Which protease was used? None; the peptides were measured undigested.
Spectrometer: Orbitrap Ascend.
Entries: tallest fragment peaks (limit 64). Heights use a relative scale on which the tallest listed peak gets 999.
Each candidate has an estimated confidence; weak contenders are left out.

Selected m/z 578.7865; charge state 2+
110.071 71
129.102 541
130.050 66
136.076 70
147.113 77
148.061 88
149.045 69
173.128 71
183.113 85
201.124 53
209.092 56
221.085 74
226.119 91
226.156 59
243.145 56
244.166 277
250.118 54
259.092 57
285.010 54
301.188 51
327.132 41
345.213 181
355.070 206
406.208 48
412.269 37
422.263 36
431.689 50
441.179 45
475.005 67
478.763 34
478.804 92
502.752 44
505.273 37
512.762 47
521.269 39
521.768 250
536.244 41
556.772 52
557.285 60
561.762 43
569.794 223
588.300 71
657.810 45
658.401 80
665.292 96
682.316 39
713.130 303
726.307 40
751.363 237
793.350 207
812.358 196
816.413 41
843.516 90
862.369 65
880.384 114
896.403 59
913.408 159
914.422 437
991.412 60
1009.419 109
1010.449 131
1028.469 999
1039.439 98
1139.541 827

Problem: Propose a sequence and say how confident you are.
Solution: KNYYQDTPK
Probability: 99%
Not ruled out: nothing close

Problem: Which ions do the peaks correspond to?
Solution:
129.102	y1-H2O+
136.076	immonium Y
147.113	y1+
226.119	b2-NH3+
226.156	y2-H2O+
243.145	b2+
244.166	y2+
345.213	y3+
406.208	b3+
441.179	int. NYY
588.300	y5+
751.363	y6+
812.358	b6+
913.408	b7+
914.422	y7+
1010.449	b8+
1028.469	y8+

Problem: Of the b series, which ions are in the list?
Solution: b2, b3, b6, b7 and b8.

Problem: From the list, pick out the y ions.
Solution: y1, y2, y3, y5, y6, y7 and y8.